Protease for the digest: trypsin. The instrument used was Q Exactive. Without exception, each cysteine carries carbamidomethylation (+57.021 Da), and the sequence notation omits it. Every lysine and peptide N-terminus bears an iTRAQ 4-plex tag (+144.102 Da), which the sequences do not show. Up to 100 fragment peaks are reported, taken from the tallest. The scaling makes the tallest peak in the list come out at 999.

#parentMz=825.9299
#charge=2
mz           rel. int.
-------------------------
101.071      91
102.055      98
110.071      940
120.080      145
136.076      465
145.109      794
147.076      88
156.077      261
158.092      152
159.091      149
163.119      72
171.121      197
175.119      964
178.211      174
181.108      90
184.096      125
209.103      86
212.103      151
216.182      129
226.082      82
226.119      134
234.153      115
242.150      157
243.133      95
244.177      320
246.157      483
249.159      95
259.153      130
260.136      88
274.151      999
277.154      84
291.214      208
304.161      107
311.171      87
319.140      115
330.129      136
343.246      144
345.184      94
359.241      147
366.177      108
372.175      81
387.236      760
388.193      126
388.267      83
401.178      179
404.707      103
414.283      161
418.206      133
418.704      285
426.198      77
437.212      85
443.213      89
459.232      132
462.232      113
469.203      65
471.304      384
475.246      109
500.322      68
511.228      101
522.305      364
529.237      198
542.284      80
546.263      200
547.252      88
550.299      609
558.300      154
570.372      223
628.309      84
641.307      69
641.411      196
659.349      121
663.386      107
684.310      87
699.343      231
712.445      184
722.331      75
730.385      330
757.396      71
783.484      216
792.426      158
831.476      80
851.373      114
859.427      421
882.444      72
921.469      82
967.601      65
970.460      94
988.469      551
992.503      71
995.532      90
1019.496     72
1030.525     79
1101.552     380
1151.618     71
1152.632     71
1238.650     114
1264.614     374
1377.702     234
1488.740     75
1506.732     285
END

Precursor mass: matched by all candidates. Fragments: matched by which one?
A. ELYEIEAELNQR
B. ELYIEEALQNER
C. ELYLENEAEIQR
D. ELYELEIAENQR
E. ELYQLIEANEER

ELYIEEALQNER, listed as B.

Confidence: 0.99
Fragment ions:
| m/z | ion |
|---|---|
| 175.119 | y1 |
| 304.161 | y2 |
| 418.206 | y3 |
| 546.263 | y4 |
| 659.349 | y5 |
| 730.385 | y6 |
| 859.427 | y7 |
| 988.469 | y8 |
| 1101.552 | y9 |
| 1264.614 | y10 |
| 1377.702 | y11 |
| 274.151 | b1 |
| 387.236 | b2 |
| 550.299 | b3 |
| 663.386 | b4 |
| 792.426 | b5 |
| 921.469 | b6 |
| 992.503 | b7 |
| 158.092 | y1-NH3 |
| 401.178 | y3-NH3 |
| 529.237 | y4-NH3 |
| 970.460 | y8-H2O |
| 246.157 | a1 |
| 359.241 | a2 |
| 522.305 | a3 |
| 242.150 | int(LQ) |
| 243.133 | int(IE) |
| 249.159 | int(LY-CO) |
| 277.154 | int(LY) |
| 330.129 | int(EEA) |
| 372.175 | int(IEE) |
| 443.213 | int(IEEA) |
| 101.071 | Imm-Q |
| 102.055 | Imm-E |
| 136.076 | Imm-Y |
| 145.109 | cleaved tag |